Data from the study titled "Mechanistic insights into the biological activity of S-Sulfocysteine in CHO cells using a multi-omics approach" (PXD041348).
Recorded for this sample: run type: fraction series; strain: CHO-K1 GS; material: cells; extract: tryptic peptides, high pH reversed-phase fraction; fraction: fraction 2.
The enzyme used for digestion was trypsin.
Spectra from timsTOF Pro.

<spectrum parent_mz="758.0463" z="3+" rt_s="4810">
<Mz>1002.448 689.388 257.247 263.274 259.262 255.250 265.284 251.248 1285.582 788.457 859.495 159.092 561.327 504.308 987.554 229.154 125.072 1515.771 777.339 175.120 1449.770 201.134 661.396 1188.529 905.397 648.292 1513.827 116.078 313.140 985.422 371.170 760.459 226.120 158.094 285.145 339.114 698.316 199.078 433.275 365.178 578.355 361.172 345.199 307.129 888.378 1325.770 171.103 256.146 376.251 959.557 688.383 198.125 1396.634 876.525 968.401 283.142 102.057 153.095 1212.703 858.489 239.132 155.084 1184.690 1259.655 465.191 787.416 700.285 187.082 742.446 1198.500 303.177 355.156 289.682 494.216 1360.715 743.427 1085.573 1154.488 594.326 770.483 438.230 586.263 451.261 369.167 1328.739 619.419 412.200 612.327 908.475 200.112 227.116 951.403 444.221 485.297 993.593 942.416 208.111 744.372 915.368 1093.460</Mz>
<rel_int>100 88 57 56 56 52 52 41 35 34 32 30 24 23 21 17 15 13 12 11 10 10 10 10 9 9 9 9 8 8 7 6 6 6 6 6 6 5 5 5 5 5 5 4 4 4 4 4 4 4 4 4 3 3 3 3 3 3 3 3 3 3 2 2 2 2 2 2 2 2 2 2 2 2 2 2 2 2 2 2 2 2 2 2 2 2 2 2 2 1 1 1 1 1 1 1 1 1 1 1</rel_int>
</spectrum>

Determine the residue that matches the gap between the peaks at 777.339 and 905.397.
Peak-to-peak difference 128.058; matches glutamine (Q), residue mass 128.059.

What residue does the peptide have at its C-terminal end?
Arginine (R)

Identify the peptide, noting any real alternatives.
(+304.21)-AGAGQVAQPWPQESEEQR
Certainty: 0.99

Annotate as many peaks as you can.
ion	m/z
y1-NH3	158.094
immonium W	159.092
y1	175.120
internal QP-CO	198.125
internal QP	226.120
y2	303.177
b1	376.251
internal QPW	412.200
b2	433.275
b3	504.308
b4	561.327
y5	648.292
a5	661.396
b5	689.388
y11-H2O^2	698.316
a6	760.459
y6	777.339
b6	788.457
b7	859.495
y7-NH3	888.378
y7	905.397
a8	959.557
y8-NH3	985.422
b8	987.554
y8	1002.448
y9	1188.529
y10	1285.582

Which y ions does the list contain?
y1, y2, y5, y6, y7, y8, y9 and y10.